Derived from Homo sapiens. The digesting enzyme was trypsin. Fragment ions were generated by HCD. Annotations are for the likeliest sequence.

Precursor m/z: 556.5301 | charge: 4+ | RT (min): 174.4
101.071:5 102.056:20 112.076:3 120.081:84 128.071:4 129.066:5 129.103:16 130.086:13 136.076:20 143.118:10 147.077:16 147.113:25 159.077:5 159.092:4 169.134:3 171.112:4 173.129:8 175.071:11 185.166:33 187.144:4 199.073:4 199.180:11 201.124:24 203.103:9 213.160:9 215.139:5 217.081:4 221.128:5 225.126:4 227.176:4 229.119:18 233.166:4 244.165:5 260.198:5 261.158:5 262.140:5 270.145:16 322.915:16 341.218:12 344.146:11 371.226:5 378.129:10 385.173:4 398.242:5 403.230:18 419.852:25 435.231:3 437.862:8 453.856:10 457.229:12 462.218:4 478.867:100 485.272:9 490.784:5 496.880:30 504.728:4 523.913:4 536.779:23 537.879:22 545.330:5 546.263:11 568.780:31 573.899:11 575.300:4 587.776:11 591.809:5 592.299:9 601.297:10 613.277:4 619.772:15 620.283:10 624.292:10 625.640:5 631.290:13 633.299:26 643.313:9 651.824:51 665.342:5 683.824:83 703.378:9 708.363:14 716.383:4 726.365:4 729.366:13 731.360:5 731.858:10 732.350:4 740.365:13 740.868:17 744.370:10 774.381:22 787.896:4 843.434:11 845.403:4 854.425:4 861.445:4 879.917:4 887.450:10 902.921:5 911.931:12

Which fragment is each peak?
147.113 y1 | 403.230 y6++ | 568.780 y9++ | 633.299 y10++ | 683.824 y11++ | 740.365 y12++ | 854.425 y14++ | 911.931 y15++ | 175.071 b2 | 631.290 b6 | 744.370 b7 | 129.103 y1-H2O | 130.086 y1-NH3 | 371.226 y6-CH4SO++ | 536.779 y9-CH4SO++ | 601.297 y10-CH4SO++ | 624.292 y10-H2O++ | 651.824 y11-CH4SO++ | 708.363 y12-CH4SO++ | 731.360 y12-H2O++ | 731.858 y12-NH3++ | 787.896 y13-H2O++ | 845.403 y14-H2O++ | 902.921 y15-H2O++ | 270.145 b3-H2O | 613.277 b6-H2O | 726.365 b7-H2O | 147.077 a2 | 716.383 a7 | 344.146 internal LDD | 457.229 internal LLDD | 101.071 imm(Q) | 102.056 imm(E) | 740.868 y12++ isotope

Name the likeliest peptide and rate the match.
#1 SSLLDDLLTESEDM[Oxidation]AQRRK	0.99

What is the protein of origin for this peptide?
Dynamin-1-like protein (DNM1L, O00429), residues 693 to 711.

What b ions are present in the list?
b2, b6 and b7.

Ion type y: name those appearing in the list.
y1, y6, y9, y10, y11, y12, y14 and y15.